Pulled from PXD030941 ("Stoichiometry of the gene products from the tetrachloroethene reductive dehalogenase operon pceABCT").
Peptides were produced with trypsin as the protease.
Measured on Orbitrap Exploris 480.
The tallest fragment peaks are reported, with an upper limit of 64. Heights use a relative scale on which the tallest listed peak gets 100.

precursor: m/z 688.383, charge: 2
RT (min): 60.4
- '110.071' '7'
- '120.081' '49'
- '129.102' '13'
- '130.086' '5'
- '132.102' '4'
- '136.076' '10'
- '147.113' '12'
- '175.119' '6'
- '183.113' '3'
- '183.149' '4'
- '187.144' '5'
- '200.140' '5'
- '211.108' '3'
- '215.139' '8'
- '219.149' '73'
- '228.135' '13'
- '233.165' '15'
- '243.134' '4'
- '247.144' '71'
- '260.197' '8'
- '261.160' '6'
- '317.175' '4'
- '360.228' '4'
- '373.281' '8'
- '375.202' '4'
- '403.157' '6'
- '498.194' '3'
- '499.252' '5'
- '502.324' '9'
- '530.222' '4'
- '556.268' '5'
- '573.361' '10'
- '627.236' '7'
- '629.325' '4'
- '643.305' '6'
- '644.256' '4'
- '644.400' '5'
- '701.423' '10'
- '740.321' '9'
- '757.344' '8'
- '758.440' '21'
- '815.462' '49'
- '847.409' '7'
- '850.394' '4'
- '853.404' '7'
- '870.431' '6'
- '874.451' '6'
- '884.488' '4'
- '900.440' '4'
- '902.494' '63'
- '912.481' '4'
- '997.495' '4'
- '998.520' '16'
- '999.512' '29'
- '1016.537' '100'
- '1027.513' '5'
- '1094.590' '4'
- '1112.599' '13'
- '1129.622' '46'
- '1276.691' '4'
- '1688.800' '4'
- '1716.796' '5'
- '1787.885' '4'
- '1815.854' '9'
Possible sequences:
1. VFINSGGGAAELLK (firm)
Share of listed intensity explained: 79%
Cleavages seen: 13 of 13
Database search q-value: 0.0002
Precursor neutral mass: 1374.751 Da
Termini: one end was not made by the enzyme
Annotated peaks:
- 147.11: y1
- 260.20: y2
- 373.28: y3
- 502.32: y4
- 573.36: y5
- 644.40: y6
- 701.42: y7
- 758.44: y8
- 815.46: y9
- 902.49: y10
- 1016.54: y11
- 1129.62: y12
- 1276.69: y13
- 247.14: b2
- 360.23: b3
- 129.10: y1-H2O
- 130.09: y1-NH3
- 884.49: y10-H2O
- 998.52: y11-H2O
- 999.51: y11-NH3
- 1112.60: y12-NH3
- 219.15: a2
- 200.14: int IN-CO
- 215.14: int EL-CO
- 228.14: int IN
- 233.17: int FI-CO
- 243.13: int EL
- 261.16: int FI
- 375.20: int FIN
- 120.08: imm. F